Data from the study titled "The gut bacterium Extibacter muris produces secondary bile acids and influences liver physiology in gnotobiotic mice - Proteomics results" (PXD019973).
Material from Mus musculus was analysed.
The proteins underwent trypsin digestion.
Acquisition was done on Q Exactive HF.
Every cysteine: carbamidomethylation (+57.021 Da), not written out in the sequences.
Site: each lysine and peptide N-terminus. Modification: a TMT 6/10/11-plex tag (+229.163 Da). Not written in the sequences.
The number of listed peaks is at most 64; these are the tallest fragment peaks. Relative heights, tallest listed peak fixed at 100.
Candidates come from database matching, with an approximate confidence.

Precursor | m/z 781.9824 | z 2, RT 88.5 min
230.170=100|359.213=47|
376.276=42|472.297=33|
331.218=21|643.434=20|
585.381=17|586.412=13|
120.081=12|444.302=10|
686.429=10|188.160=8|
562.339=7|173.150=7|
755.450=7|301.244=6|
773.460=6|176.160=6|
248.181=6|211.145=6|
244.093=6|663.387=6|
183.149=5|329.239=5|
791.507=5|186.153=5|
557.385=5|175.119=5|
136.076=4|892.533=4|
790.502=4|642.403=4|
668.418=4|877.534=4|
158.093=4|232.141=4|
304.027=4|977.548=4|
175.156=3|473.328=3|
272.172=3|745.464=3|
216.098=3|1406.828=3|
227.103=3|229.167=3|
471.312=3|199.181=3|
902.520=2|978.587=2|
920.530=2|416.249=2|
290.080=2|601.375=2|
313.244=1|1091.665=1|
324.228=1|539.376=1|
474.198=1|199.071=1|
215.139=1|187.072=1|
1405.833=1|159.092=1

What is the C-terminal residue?
Lysine (K)

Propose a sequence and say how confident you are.
ELLTSFGPLK
Assignment confidence: 0.99

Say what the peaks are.
120.08: F immonium, 183.15: internal PL-CO, 211.15: internal PL, 215.14: internal LT, 230.17: cleaved tag, 331.22: a1, 359.21: b1, 376.28: y1, 444.30: a2, 472.30: b2, 557.39: a3, 585.38: b3, 586.41: y3, 643.43: y4, 668.42: b4-H2O, 686.43: b4, 745.46: a5, 755.45: b5-H2O, 773.46: b5, 790.50: y5, 877.53: y6, 892.53: a6, 902.52: b6-H2O, 920.53: b6, 977.55: b7, 978.59: y7, 1091.67: y8